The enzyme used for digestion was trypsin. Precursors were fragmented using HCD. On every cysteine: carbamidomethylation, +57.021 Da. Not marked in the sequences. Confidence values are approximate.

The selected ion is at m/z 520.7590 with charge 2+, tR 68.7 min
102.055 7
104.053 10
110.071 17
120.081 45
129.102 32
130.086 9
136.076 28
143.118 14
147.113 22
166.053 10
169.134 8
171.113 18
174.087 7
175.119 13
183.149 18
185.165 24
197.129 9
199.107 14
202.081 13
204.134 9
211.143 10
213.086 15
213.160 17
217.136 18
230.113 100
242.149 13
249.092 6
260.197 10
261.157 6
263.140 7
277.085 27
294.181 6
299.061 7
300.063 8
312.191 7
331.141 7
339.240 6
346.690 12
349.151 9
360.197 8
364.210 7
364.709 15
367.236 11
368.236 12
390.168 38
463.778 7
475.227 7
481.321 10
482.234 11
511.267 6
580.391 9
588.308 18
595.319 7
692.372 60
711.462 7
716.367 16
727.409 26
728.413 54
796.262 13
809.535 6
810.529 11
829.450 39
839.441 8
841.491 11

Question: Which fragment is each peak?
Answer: 175.119 is y1, 482.234 is y4, 595.319 is y5, 692.372 is y6, 346.690 is y6^2+, 839.441 is y7, 202.081 is b2, 349.151 is b3, 331.141 is b3-H2O, 174.087 is a2, 120.081 is immonium F, 136.076 is immonium Y

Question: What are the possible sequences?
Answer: NSFPLYSGR
Probability correct: 0.98

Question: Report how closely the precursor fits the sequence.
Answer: The m/z calculates to 520.7616, so the error is -5.0 ppm.

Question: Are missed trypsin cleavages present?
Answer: There are none.

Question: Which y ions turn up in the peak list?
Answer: y1, y4, y5, y6 and y7.